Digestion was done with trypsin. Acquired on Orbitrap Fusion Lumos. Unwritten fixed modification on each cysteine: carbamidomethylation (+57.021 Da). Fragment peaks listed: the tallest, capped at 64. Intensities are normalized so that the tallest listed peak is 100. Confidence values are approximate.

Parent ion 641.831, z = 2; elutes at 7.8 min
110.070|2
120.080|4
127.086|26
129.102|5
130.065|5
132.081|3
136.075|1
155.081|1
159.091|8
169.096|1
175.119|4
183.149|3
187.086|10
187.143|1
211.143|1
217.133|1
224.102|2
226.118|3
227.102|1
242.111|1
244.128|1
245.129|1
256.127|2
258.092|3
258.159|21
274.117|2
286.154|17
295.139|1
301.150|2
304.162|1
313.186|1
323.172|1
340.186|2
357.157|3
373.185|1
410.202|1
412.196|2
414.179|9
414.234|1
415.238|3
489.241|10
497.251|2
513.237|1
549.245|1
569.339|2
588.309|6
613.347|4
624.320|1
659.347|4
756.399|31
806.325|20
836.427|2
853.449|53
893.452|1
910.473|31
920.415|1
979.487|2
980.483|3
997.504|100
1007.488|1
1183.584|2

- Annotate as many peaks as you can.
  y1 +R at 175.119, y2 +E at 304.162, y4 +GQ at 489.241, y5 +V at 588.309, y6 +A at 659.347, y7 +P at 756.399, y8 +P at 853.449, y9 +G at 910.473, y10 +S at 997.504, y11 +W at 1183.584, b2 +VW at 286.154, b3 +S at 373.185, b6 +GPP at 624.320, y8-NH3 at 836.427, y9-NH3 at 893.452, y10-NH3 at 980.483, b4-H2O at 412.196, a2 at 258.159, internal GP-CO at 127.086, internal GP at 155.081, internal PA at 169.096, internal SGP-H2O at 224.102, internal SGP at 242.111, internal WS at 274.117, internal GPPA at 323.172, imm. W at 159.091

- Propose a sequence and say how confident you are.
  VWSGPPAVGQER [0.99]

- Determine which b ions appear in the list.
  b2, b3 and b6.

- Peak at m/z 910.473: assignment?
  The peak at m/z 910.473 is the ion y9, which here means the last 9 residues (GPPAVGQER), charge 1+.